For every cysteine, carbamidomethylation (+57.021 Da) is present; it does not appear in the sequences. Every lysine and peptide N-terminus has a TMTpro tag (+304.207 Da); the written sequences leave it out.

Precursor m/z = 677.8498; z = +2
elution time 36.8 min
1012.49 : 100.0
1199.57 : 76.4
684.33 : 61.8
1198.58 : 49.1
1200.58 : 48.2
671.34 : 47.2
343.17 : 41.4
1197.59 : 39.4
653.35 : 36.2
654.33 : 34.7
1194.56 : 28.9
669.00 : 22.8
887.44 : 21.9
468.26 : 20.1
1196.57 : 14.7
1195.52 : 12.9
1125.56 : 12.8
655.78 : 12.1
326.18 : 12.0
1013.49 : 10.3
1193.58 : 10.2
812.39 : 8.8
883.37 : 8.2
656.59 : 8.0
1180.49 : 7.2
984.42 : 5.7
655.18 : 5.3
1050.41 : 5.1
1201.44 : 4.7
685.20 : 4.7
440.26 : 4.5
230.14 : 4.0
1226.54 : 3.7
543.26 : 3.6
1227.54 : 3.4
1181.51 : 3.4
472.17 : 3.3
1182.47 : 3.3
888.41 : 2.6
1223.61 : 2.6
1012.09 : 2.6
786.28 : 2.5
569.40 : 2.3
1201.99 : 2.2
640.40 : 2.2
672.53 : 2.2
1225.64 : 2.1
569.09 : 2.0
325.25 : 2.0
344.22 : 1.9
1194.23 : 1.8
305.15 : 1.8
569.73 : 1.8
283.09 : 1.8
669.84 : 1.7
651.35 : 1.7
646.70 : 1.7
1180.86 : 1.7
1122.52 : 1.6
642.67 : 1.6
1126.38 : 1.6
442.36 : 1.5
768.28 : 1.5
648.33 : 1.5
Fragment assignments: 326.18 -> y3-NH3; 343.17 -> y3; 440.26 -> a1; 468.26 -> b1; 472.17 -> y4; 543.26 -> y5; 569.40 -> b2; 669.00 -> p-H2O++; 671.34 -> y6; 672.53 -> y6 isotope; 684.33 -> b3; 685.20 -> b3 isotope; 786.28 -> y7; 812.39 -> b4; 883.37 -> b5; 887.44 -> y8; 888.41 -> y8 isotope; 984.42 -> a6; 1012.49 -> b6; 1013.49 -> b6 isotope; 1180.49 -> b8
Sequence: YTDQAEPAR, 0.99
Molecular formula: C52[13C]7H92N14[15N]2O20 | Error: +0.1 ppm | Backbone bonds with an ion: 7 of 8 | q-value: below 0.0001 | Observed mass: 1353.685 Da | Order taken from the database: P7-A8

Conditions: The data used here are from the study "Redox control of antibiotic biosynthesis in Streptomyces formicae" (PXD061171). Origin (species): Streptomyces formicae. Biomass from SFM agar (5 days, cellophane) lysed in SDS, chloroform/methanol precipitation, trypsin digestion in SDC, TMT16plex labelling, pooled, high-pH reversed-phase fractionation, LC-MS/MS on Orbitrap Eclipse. Experimental condition: material: whole-cell biomass; medium: SFM agar; time: 5 days growth. Cleaved with trypsin. Instrument: Orbitrap Eclipse (fragmentation by CID). Fragments were measured at unit resolution, so match them within 0.5 m/z.